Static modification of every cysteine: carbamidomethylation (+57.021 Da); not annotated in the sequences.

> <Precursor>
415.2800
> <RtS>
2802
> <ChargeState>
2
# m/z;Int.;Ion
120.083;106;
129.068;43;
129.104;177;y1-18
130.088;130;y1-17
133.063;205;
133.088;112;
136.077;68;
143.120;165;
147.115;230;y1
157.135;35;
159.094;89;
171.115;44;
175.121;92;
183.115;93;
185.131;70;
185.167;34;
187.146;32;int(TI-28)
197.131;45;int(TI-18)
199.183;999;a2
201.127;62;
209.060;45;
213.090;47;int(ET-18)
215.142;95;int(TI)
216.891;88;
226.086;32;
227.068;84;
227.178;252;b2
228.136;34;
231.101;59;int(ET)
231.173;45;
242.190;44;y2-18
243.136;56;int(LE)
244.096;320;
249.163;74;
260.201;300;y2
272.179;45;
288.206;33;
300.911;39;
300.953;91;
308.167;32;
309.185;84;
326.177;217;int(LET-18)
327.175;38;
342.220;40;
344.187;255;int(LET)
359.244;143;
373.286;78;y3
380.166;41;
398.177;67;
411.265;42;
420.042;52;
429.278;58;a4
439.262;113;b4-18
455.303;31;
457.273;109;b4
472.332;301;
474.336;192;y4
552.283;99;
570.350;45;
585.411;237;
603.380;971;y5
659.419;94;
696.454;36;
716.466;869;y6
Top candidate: ILETILK
Confidence: 90%
PTMs: none | Elemental formula: C39H72N8O11 | Monoisotopic mass: 828.5321 Da | Bond coverage: 6 of 6 | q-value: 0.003 | Measured neutral mass: 828.545 Da

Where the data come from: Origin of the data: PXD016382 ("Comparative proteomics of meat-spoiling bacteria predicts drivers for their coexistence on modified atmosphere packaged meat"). Proteins were subjected to digestion with trypsin. Tandem mass spectra were obtained on Q Exactive HF-X by means of HCD fragmentation.